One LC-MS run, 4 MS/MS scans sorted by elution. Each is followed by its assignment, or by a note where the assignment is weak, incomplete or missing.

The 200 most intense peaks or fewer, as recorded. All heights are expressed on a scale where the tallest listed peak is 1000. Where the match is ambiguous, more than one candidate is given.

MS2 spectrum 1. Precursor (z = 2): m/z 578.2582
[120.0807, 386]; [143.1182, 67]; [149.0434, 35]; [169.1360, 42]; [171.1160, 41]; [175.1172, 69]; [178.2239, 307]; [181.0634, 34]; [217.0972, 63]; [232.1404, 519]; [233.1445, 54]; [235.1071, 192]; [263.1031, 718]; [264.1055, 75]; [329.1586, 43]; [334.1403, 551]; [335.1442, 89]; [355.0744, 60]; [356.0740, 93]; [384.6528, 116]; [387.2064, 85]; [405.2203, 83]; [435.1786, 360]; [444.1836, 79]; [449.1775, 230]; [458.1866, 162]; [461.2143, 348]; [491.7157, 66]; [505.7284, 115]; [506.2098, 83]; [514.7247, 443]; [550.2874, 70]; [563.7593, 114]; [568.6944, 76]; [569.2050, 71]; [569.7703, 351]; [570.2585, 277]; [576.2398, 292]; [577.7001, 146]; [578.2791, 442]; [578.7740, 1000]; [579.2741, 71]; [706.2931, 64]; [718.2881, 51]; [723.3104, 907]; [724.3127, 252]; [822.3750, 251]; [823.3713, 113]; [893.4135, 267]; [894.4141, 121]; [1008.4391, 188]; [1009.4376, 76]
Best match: FDAVFDNN(deam)GR
Assignment confidence: 0.95
Next best: none found
Calculated monoisotopic mass: 1154.4993 Da
Fragment ions:
175.1172 y1+
232.1404 y2+
461.2143 y4+
576.2398 y5+
723.3104 y6+
822.3750 y7+
893.4135 y8+
1008.4391 y9+
263.1031 b2+
334.1403 b3+
329.1586 y3-H2O+
444.1836 y4-NH3+
235.1071 a2+
120.0807 immonium F
233.1445 y2+ isotope
264.1055 b2+ isotope
335.1442 b3+ isotope
724.3127 y6+ isotope
823.3713 y7+ isotope
894.4141 y8+ isotope
1009.4376 y9+ isotope

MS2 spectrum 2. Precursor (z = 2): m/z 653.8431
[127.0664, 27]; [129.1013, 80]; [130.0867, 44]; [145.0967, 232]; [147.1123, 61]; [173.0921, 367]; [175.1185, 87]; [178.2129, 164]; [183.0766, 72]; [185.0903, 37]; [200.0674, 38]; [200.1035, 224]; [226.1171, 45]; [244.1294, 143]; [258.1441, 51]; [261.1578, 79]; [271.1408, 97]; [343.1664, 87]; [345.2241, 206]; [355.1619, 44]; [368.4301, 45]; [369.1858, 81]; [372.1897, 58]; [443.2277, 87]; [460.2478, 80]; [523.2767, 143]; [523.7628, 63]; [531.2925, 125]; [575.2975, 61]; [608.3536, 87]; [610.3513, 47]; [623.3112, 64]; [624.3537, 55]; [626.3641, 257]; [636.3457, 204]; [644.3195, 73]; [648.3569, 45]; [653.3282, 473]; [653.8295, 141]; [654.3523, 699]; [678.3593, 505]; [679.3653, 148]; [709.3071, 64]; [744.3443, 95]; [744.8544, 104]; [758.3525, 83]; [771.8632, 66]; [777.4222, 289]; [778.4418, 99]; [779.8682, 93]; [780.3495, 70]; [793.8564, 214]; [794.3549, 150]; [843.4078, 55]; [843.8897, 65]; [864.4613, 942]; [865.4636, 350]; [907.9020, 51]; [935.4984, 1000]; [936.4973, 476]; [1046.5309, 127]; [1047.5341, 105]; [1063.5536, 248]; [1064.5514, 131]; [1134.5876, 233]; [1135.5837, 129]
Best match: unidentified

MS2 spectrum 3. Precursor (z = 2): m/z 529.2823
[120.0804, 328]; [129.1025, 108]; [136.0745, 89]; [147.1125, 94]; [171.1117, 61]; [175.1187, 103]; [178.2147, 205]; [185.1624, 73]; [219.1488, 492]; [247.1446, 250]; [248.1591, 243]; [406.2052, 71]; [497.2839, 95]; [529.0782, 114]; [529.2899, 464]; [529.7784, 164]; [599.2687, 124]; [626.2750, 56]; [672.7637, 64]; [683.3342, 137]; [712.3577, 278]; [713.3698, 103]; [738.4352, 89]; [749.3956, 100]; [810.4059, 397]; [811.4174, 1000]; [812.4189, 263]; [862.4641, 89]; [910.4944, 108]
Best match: FVVIVDDTK, carrying a sodium ion in place of a proton (+21.982 Da) at an undetermined site
Assignment confidence: 0.90
Next best: none found
Fragment ions:
147.1125 y1+
248.1591 y2+
599.2687 y5+
712.3577 y6+
811.4174 y7+
406.2052 y7++
910.4944 y8+
247.1446 b2+
810.4059 b7+
129.1025 y1-H2O+
219.1488 a2+
120.0804 immonium F
812.4189 y7+ isotope

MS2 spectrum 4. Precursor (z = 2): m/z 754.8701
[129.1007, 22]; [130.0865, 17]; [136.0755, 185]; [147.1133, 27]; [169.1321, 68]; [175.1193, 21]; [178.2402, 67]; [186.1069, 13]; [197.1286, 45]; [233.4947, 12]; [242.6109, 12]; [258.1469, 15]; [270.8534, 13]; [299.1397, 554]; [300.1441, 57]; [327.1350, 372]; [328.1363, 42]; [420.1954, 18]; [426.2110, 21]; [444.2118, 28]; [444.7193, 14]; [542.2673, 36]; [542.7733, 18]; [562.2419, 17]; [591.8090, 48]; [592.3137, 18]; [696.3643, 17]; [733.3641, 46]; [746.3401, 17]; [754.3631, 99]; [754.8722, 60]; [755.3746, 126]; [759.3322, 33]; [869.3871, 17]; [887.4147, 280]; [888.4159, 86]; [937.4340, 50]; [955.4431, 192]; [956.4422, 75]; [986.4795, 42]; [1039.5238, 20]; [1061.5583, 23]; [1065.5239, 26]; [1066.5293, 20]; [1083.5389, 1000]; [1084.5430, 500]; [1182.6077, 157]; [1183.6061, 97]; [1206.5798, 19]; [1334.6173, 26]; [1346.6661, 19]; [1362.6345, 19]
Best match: YYVPVPVETYEK with a sodium ion in place of a proton (+21.982 Da) (unlocalised)
Assignment confidence: 0.90
Next best: none found
Fragment ions:
147.1133 y1+
887.4147 y7+
444.2118 y7++
986.4795 y8+
1083.5389 y9+
542.2673 y9++
1182.6077 y10+
591.8090 y10++
327.1350 b2+
1362.6345 b11+
130.0865 y1-NH3+
1065.5239 y9-H2O+
299.1397 a2+
754.8722 precursor++
169.1321 int(VP-CO)
197.1286 int(VP)
136.0755 immonium Y
300.1441 a2+ isotope
328.1363 b2+ isotope
542.7733 y9++ isotope
592.3137 y10++ isotope
888.4159 y7+ isotope
1066.5293 y9-H2O+ isotope
1084.5430 y9+ isotope
1183.6061 y10+ isotope

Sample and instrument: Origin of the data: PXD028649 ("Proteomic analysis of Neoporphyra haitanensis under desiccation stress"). organism=Pyropia haitanensis. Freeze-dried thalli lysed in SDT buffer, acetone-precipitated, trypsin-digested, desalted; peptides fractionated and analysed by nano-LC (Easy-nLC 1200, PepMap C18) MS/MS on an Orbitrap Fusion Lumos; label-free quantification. The sample: material: thalli; treatment: desiccation to 5% relative water content. The protein sample was treated with trypsin for digestion. Run on Orbitrap Fusion Lumos, fragmented with HCD.